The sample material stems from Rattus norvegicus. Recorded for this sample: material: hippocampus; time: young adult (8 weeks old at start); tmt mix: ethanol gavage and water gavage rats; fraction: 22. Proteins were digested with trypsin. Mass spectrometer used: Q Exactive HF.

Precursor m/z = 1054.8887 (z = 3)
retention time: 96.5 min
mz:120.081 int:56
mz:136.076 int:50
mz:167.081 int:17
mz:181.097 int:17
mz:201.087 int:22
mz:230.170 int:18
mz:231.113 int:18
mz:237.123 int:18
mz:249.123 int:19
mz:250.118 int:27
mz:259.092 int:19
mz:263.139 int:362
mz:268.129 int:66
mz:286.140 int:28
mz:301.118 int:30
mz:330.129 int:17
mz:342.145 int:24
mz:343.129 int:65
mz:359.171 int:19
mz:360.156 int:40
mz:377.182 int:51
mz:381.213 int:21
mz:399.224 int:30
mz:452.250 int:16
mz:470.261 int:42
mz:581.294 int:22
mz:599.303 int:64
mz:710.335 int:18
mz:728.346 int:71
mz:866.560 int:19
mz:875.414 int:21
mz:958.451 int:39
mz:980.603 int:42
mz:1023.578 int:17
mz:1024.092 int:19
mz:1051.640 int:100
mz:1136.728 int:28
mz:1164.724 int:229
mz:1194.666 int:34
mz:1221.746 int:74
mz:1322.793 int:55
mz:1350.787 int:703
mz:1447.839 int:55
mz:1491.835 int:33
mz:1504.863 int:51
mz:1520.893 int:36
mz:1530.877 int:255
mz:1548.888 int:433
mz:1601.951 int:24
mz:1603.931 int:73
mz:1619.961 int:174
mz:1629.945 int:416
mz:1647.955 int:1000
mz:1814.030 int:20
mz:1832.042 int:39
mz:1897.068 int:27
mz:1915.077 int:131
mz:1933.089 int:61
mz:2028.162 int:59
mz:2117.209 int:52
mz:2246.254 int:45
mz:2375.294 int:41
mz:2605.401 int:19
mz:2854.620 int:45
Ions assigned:
120.081 → imm(F)
136.076 → imm(Y)
201.087 → internal AE
231.113 → internal FT-18
249.123 → internal FT
259.092 → internal EE
263.139 → y2
268.129 → internal PST-18
286.140 → internal PST
330.129 → internal AEE
359.171 → y3-18
360.156 → y3-17
377.182 → y3
399.224 → internal PSTL
470.261 → internal PSTLA
599.303 → internal PSTLAE
866.560 → b2
980.603 → b3
1051.640 → b4
1136.728 → a5
1164.724 → b5
1221.746 → b6
1322.793 → a7
1350.787 → b7
1447.839 → b8
1520.893 → a9
1530.877 → b9-18
1548.888 → b9
1619.961 → a10
1629.945 → b10-18
1647.955 → b10
1814.030 → b12-18
1832.042 → b12
1915.077 → b13-18
1933.089 → b13
2028.162 → b14-18
2117.209 → b15
2246.254 → b16
2375.294 → b17
2605.401 → b19-18
Best hit: (tmtpro)-EK(tmtpro)NAIGEPTVPSTLAEEFTYNPF
Est. probability: 99%
Modified residues: a TMTpro tag on the N-terminus and a TMTpro tag on K2; Formula: C132[13C]14H222N28[15N]4O45; Calculated monoisotopic mass: 3161.6418 Da; Matched intensity: 87%; Cleavages seen: 16 of 22; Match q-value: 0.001; Protein: Hydroxyacylglutathione hydrolase, mitochondrial (Hagh, O35952); Residues: 251-273; Organism: Rattus norvegicus; Termini: one end was not made by the enzyme